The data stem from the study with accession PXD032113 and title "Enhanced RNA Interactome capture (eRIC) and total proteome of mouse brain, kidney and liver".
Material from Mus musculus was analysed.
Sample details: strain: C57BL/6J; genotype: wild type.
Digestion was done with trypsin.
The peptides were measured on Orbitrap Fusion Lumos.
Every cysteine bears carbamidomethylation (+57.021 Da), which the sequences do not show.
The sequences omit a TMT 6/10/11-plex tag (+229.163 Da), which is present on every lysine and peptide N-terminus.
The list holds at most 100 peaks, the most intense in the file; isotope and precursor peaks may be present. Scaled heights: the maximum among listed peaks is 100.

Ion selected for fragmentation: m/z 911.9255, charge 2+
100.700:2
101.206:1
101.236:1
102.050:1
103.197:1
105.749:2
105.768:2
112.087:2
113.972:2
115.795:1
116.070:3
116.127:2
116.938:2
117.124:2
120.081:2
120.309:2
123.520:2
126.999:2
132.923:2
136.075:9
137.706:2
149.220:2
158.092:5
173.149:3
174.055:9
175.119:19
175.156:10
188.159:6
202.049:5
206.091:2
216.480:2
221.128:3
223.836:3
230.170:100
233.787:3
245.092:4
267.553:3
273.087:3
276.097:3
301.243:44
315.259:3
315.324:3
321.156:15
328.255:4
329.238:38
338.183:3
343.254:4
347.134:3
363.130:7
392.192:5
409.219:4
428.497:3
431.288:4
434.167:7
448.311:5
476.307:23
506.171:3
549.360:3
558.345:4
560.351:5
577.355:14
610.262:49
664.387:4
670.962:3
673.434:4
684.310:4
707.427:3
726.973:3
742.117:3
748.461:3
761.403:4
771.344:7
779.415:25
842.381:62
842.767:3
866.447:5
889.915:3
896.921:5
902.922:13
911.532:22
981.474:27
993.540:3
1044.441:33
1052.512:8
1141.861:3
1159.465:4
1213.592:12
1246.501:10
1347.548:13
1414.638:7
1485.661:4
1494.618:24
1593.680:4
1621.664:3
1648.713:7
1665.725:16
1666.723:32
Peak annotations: 175.119 y1 +R, 338.183 y2 +Y, 409.219 y3 +A, 684.310 y5 +GW[Dioxidation], 771.344 y6 +S, 842.381 y7 +A, 1044.441 y9 +SD, 1159.465 y10 +D, 1246.501 y11 +S, 1347.548 y12 +T, 1494.618 y13 +F, 329.238 b1 +V, 476.307 b2 +F, 577.355 b3 +T, 664.387 b4 +S, 779.415 b5 +D, 866.447 b6 +S, 981.474 b7 +D, 1052.512 b8 +A, 1414.638 b11 +SGW[Dioxidation], 1485.661 b12 +A, 158.092 y1-NH3, 321.156 y2-NH3, 392.192 y3-NH3, 610.262 y4-NH3, 761.403 b5-H2O, 301.243 a1, 448.311 a2, 549.360 a3, 902.922 precursor-H2O++, 276.097 GW[Dioxidation] internal, 347.134 GW[Dioxidation]A internal, 363.130 SGW[Dioxidation] internal, 434.167 ASGW[Dioxidation] internal, 112.087 imm(R-NH3), 120.081 imm(F), 136.075 imm(Y), 230.170 whole tag
Best hit: VFTSDSDASGW[Dioxidation]AYR
ID confidence: fairly confident, 90%
Formula: C77[13C]4H116N19[15N]O28 | Theoretical neutral mass: 1821.8372 Da | Precursor mass error: -0.4 ppm | Explained intensity: 71% | Bond coverage: 12 of 13 | Source protein: Zinc finger CCCH type containing 7B (Zc3h7b, F8VPP8) | Residues: 871-884 | Precursor neutral mass: 1821.836 Da | Stretches of unproven order: G10-W11